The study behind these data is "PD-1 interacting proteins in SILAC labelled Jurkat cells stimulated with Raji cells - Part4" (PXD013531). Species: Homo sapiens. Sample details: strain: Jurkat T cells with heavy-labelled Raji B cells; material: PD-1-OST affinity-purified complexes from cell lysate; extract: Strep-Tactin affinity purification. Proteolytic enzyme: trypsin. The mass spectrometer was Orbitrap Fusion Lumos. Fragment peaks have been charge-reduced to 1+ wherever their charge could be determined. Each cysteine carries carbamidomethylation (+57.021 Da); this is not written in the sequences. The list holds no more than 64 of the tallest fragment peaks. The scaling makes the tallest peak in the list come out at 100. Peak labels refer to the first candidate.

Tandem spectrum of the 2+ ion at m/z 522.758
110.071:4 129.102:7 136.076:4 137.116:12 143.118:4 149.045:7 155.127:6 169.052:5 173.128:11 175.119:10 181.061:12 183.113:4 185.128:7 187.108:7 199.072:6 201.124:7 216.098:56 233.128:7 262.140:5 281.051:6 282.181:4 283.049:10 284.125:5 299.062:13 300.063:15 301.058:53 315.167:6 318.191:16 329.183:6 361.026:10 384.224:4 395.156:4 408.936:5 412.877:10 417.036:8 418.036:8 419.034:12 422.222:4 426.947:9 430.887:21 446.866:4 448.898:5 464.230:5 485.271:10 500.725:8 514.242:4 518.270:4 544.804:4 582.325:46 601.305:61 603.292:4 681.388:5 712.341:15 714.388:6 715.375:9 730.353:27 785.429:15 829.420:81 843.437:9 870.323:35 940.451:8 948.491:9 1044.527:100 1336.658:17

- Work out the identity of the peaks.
  - 155.127: y1 +K[+8.0142]
- 318.191: y2 +Y
- 601.305: y5 +PAD
- 730.353: y6 +E
- 829.420: y7 +V
- 216.098: b2 +SQ
- 315.167: b3 +V
- 137.116: y1-H2O
- 712.341: y6-H2O
- 940.451: y8-NH3
- 199.072: b2-NH3
- 514.242: precursor-NH3²⁺
- 284.125: internal PAD
- 136.076: immonium Y

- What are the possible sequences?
  SQVEPADYK[+8.0142]
How sure: firm

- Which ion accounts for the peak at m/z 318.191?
  The signal at m/z 318.191 is annotated y2: the last 2 residues (YK), charge 1+.

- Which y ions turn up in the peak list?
  y1, y2, y5, y6 and y7.

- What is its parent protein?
  Phosphatidylinositol transfer protein beta isoform (PITPNB, P48739), residues 147 to 155.

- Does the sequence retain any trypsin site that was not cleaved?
  No missed sites.